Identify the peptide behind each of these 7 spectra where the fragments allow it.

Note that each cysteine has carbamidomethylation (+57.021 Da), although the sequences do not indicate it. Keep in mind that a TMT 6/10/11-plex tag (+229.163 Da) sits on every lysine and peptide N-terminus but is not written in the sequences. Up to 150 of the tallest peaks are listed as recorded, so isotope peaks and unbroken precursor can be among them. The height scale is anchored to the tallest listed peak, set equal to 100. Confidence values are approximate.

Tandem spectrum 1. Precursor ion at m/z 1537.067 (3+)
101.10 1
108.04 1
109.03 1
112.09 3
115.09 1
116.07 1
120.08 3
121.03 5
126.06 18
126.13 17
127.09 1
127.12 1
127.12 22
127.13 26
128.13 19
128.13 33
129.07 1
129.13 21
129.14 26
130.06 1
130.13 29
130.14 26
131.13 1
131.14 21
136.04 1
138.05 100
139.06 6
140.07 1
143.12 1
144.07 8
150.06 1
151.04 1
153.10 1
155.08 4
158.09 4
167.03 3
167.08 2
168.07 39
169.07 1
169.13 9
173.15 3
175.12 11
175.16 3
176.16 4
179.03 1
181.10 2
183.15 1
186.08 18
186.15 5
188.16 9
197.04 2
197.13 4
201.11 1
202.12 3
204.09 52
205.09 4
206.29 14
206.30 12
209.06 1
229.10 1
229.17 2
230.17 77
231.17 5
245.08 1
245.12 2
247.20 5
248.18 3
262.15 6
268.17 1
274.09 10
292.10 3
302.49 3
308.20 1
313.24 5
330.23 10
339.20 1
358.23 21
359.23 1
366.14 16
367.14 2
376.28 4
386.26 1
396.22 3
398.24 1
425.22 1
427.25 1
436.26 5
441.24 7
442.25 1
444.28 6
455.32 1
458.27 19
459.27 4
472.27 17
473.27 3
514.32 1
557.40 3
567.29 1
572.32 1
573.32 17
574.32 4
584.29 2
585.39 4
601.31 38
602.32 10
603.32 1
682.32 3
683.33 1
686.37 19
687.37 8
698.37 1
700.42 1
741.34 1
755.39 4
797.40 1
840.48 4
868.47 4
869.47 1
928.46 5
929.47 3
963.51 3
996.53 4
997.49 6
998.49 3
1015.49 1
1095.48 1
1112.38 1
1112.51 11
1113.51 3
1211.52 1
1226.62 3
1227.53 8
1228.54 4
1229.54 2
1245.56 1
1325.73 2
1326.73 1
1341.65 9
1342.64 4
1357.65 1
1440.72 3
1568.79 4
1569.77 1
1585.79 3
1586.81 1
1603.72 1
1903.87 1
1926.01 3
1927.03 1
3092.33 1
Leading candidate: unidentified

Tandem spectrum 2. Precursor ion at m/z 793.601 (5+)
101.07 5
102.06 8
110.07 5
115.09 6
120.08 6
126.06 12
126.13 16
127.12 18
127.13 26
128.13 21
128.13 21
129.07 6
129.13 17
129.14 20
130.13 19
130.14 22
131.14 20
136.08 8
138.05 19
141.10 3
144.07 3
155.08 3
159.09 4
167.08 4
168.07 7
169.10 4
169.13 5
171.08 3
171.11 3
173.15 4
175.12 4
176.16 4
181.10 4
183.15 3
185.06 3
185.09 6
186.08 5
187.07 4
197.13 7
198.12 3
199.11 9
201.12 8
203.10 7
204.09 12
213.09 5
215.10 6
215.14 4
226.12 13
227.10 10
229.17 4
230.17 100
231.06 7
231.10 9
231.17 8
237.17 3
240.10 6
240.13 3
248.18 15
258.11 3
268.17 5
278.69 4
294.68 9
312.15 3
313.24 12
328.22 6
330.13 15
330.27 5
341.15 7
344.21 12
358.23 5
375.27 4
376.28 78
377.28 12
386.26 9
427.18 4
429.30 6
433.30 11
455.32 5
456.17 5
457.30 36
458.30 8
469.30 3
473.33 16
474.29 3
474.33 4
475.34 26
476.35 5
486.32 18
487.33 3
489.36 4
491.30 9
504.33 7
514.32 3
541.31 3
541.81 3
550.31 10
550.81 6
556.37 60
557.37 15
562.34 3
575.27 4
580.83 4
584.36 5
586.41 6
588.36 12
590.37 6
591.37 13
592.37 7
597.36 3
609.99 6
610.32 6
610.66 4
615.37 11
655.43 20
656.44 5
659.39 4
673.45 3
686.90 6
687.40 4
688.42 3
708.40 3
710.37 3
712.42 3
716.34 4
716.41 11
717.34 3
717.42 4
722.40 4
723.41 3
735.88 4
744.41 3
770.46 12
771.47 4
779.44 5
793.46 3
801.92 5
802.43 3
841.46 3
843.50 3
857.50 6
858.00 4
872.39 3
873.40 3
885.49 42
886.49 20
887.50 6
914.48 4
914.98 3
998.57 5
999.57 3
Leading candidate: unidentified

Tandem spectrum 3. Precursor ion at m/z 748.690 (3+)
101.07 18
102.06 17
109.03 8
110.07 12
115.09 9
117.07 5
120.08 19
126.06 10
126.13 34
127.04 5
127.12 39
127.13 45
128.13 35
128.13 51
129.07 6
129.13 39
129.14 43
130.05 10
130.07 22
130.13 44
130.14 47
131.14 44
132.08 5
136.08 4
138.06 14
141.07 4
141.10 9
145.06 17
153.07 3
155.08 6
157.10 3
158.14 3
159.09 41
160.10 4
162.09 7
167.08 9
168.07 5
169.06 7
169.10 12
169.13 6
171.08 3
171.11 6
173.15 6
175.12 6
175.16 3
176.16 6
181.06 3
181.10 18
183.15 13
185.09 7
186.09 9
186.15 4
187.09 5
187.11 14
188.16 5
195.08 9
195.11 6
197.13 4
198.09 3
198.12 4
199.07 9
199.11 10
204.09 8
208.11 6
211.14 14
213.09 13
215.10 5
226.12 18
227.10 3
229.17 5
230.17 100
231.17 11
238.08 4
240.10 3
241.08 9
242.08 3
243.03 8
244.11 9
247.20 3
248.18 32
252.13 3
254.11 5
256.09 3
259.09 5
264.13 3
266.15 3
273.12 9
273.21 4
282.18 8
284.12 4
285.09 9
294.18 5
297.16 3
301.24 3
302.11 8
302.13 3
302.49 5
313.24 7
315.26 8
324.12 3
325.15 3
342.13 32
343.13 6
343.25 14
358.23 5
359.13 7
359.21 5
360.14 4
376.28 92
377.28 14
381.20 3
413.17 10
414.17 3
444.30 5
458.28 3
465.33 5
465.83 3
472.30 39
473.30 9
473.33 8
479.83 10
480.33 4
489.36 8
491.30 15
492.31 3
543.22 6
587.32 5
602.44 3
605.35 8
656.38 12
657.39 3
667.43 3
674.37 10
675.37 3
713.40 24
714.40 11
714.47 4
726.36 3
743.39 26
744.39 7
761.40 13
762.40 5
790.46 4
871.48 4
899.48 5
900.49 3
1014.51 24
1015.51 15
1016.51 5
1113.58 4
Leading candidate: IEPSGWDVSGQSS[Phospho]NDK - strong; alternatively IEPSGWDVSGQS[Phospho]SNDK - very weak
Localization is not certain.
Peak assignments (first sequence):
* 230.17 = tag ion
* 376.28 = y(1)
* 128.13 = reporter
* 130.14 = reporter
* 127.13 = reporter
* 131.14 = reporter
* 130.13 = reporter
* 129.14 = reporter
* 159.09 = Imm-W
* 472.30 = b(2)
* 129.13 = reporter
* 127.12 = reporter
* 128.13 = reporter
* 126.13 = reporter
* 1014.51 = b(7)
* 713.40 = b(5)
* 101.07 = Imm-Q
* 102.06 = Imm-E
* 1015.51 = b(7)+i
* 491.30 = y(2)
* 343.25 = b(1)
* 377.28 = y(1)+i
* 761.40 = y(5)-H3PO4
* 656.38 = b(4)
* 231.17 = tag ion+i
* 714.40 = b(5)+i
* 674.37 = y(4)-H3PO4
* 273.12 = internal-SGQ
* 473.30 = y(2)-H2O
* 315.26 = a(1)
* 605.35 = y(3)
* 359.13 = internal-GWD
* 543.22 = internal-PSGWD
* 762.40 = y(5)-H3PO4+i
* 444.30 = a(2)
* 899.48 = b(6)
* 1016.51 = b(7)+2i
* 284.12 = internal-DVS-H2O
* 1113.58 = b(8)
* 160.10 = Imm-W+i
* 871.48 = a(6)
* 657.39 = b(4)+i
* 381.20 = y(5)-H3PO4^2
* 900.49 = b(6)+i
* 492.31 = y(2)+i
* 675.37 = y(4)-H3PO4+i
* 302.13 = internal-DVS

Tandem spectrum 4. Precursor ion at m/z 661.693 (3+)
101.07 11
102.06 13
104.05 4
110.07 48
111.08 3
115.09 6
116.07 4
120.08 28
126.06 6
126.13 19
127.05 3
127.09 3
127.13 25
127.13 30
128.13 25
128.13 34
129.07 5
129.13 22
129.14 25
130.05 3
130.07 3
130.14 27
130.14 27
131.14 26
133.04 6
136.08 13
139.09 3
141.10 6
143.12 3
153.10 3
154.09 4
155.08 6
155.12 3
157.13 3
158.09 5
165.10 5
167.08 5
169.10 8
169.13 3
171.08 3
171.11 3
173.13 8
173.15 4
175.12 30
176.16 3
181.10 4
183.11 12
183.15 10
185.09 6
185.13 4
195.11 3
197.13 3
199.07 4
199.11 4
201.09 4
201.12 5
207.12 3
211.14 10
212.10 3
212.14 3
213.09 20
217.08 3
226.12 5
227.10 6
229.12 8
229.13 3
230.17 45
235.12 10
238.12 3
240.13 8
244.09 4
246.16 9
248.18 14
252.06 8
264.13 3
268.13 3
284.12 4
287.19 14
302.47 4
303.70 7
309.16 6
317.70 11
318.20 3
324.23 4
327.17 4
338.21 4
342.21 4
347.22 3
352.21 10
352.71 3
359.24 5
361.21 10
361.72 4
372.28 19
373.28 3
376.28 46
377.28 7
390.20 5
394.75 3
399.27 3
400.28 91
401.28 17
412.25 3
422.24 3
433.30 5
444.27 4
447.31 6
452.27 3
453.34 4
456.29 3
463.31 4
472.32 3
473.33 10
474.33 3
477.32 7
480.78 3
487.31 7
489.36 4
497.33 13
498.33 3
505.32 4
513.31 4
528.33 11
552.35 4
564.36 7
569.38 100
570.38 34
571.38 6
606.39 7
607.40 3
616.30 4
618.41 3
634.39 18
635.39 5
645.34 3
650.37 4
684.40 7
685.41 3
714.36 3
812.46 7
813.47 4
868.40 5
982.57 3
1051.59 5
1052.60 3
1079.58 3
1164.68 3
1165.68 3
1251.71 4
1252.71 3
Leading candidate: GIPHSLS[Phospho]GLQDPIIAR - moderate; alternatively GIPHS[Phospho]LSGLQDPIIAR - very weak
Localization is not certain.
Peak assignments (first sequence):
* 569.38 = y(5)
* 400.28 = b(2)
* 110.07 = Imm-H
* 230.17 = tag ion
* 128.13 = reporter
* 570.38 = y(5)+i
* 127.13 = reporter
* 175.12 = y(1)
* 130.14 = reporter
* 130.14 = reporter
* 131.14 = reporter
* 128.13 = reporter
* 127.13 = reporter
* 129.14 = reporter
* 129.13 = reporter
* 213.09 = internal-DP
* 126.13 = reporter
* 372.28 = a(2)
* 634.39 = b(4)
* 401.28 = b(2)+i
* 287.19 = b(1)
* 497.33 = b(3)
* 183.11 = internal-SL-H2O
* 317.70 = b(4)^2
* 101.07 = Imm-Q
* 352.21 = b(5)-H2O^2
* 211.14 = internal-IP
* 235.12 = internal-PH
* 361.21 = b(5)^2
* 183.15 = internal-IP-CO
* 246.16 = y(2)
* 173.13 = internal-SL-CO
* 812.46 = y(7)
* 606.39 = a(4)
* 684.40 = y(6)
* 185.09 = internal-DP-CO
* 571.38 = y(5)+2i
* 201.12 = internal-SL
* 158.09 = y(1)-NH3
* 635.39 = b(4)+i
* 1051.59 = y(10)-H3PO4
* 359.24 = y(3)
* 552.35 = y(5)-NH3
* 244.09 = internal-QD
* 342.21 = y(3)-NH3
* 1251.71 = y(12)-H3PO4
* 324.23 = internal-PII
* 813.47 = y(7)+i
* 185.13 = internal-IA
* 361.72 = b(5)^2+i
* 157.13 = internal-IA-CO
* 1164.68 = y(11)-H3PO4
* 373.28 = a(2)+i
* 229.13 = y(2)-NH3
* 352.71 = b(5)-H2O^2+i
* 685.41 = y(6)+i
* 480.78 = b(8)-H3PO4^2
* 1252.71 = y(12)-H3PO4+i
* 982.57 = y(9)
* 472.32 = y(4)
* 207.12 = internal-PH-CO
* 452.27 = b(7)-H3PO4^2
* 498.33 = b(3)+i
* 111.08 = Imm-H+i
* 143.12 = internal-GL-CO
* 607.40 = a(4)+i
* 171.11 = internal-GL
* 1165.68 = y(11)-H3PO4+i
* 1052.60 = y(10)-H3PO4+i
* 318.20 = b(4)^2+i

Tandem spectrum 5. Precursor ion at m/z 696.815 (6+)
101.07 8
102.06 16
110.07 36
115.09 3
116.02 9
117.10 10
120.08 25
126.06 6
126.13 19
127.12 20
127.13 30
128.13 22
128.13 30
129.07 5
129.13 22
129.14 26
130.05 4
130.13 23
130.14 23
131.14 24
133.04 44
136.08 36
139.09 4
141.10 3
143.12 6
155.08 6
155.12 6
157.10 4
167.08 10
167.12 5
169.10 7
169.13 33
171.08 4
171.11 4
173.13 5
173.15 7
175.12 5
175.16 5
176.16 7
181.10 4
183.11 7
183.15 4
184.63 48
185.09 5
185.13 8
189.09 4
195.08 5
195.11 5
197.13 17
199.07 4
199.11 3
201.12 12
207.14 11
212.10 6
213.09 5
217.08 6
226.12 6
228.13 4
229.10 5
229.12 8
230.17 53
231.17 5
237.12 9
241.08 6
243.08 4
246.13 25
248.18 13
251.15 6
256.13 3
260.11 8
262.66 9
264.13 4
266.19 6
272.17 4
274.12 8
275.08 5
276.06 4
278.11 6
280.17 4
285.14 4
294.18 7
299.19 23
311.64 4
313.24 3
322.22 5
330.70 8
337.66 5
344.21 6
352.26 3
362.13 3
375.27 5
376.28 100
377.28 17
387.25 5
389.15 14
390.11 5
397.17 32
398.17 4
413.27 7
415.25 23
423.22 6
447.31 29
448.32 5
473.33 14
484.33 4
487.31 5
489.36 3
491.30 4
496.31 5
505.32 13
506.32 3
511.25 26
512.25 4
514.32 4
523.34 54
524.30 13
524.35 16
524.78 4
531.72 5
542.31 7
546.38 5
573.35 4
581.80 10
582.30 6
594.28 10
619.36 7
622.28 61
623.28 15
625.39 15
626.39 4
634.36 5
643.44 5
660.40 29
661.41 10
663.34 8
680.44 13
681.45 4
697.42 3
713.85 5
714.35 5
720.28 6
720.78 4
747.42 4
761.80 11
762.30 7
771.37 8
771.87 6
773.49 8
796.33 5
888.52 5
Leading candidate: unknown

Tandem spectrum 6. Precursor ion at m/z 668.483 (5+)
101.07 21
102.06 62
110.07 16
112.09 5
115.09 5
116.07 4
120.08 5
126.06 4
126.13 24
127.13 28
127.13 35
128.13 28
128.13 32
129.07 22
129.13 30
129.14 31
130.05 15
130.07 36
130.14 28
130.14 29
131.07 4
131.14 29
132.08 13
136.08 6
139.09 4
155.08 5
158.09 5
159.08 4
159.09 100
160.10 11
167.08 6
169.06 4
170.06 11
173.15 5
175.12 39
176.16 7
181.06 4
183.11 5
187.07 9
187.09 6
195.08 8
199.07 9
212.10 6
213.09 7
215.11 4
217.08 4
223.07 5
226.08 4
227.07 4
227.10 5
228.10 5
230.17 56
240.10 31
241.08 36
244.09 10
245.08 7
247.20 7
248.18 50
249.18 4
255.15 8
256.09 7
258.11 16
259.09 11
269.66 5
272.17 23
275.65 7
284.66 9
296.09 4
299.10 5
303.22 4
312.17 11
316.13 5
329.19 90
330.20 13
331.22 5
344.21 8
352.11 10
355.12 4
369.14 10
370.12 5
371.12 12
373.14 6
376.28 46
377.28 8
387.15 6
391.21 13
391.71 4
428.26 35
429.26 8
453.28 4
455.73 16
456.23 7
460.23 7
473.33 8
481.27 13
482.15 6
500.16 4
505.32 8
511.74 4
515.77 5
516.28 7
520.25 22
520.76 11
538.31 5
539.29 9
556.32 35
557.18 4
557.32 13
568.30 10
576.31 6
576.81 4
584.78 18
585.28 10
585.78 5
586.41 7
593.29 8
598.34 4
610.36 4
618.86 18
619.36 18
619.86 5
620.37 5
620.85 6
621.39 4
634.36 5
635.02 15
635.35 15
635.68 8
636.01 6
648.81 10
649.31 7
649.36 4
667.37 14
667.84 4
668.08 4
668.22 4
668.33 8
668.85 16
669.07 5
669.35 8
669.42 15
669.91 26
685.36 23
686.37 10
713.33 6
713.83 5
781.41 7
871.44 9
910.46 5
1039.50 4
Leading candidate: NHSVNEEEQEEQGEGS[Phospho]EDEWEQVGPR at M+2 - very strong
Peak assignments:
* 159.09 = Imm-W
* 329.19 = y(3)
* 102.06 = Imm-E
* 230.17 = tag ion
* 175.12 = y(1)
* 241.08 = internal-EE-H2O
* 428.26 = y(4)
* 556.32 = y(5)
* 127.13 = reporter
* 128.13 = reporter
* 129.14 = reporter
* 240.10 = internal-EQ-H2O
* 129.13 = reporter
* 131.14 = reporter
* 130.14 = reporter
* 127.13 = reporter
* 130.14 = reporter
* 128.13 = reporter
* 126.13 = reporter
* 685.36 = y(6)
* 272.17 = y(2)
* 520.25 = b(7)^2
* 101.07 = Imm-Q
* 584.78 = b(8)^2
* 258.11 = internal-EQ
* 455.73 = b(6)^2
* 110.07 = Imm-H
* 391.21 = b(5)^2
* 481.27 = b(2)
* 557.32 = y(5)+i
* 330.20 = y(3)+i
* 312.17 = y(3)-NH3
* 520.76 = b(7)^2+i
* 259.09 = internal-EE
* 160.10 = Imm-W+i
* 585.28 = b(8)^2+i
* 369.14 = internal-EEQ-H2O
* 568.30 = b(3)
* 648.81 = b(9)^2
* 244.09 = internal-NE
* 686.37 = y(6)+i
* 187.07 = internal-GE
* 539.29 = y(5)-NH3
* 871.44 = y(7)
* 284.66 = b(3)^2
* 429.26 = y(4)+i
* 344.21 = b(1)
* 255.15 = y(2)-NH3
* 245.08 = internal-ED
* 456.23 = b(6)^2+i
* 649.31 = b(9)^2+i
* 275.65 = b(3)-H2O^2
* 781.41 = b(5)
* 387.15 = internal-EEQ
* 713.33 = b(10)^2
* 373.14 = internal-NEE
* 158.09 = y(1)-NH3
* 910.46 = b(6)
* 155.08 = internal-GP
* 316.13 = internal-EW
* 713.83 = b(10)^2+i
* 112.09 = Imm-R-NH3
* 585.78 = b(8)^2+2i
* 511.74 = b(7)-NH3^2
* 226.08 = internal-NE-H2O
* 355.12 = internal-NEE-H2O
* 649.36 = b(4)-H2O
* 159.08 = internal-GE-CO
* 391.71 = b(5)^2+i
* 227.07 = internal-ED-H2O
* 217.08 = internal-ED-CO
* 1039.50 = b(7)
* 169.06 = internal-GE-H2O
* 668.08 = p^5
* 453.28 = a(2)

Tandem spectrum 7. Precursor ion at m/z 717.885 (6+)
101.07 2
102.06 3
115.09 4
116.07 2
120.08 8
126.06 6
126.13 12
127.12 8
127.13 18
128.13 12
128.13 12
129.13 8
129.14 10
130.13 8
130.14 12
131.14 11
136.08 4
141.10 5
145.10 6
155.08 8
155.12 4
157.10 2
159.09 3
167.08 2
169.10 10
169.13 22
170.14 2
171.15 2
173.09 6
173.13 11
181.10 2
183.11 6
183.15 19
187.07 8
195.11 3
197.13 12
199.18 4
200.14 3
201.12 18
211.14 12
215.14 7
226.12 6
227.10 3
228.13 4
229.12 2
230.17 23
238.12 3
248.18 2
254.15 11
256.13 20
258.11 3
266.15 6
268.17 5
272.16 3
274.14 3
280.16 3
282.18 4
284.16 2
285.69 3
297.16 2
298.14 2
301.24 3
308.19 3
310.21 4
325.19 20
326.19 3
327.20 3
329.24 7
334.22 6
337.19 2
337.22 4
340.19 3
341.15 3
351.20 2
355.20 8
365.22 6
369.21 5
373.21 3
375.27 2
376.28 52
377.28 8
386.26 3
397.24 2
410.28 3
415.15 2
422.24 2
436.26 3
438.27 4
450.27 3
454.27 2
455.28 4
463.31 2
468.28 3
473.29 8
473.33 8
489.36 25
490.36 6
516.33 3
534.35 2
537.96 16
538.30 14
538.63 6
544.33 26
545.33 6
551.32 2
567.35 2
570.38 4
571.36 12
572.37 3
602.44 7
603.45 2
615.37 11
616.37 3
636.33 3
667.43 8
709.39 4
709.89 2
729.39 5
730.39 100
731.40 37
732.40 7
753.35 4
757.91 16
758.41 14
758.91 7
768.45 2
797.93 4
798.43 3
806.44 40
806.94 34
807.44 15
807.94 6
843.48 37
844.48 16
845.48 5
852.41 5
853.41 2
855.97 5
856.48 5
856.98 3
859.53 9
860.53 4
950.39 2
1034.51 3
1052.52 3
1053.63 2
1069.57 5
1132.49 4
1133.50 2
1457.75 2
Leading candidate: none found

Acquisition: Material from Homo sapiens was analysed. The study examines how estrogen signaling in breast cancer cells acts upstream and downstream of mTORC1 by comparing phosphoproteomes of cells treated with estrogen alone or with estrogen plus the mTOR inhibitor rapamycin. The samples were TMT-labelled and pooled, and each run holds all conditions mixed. Note that the instrument was Q Exactive.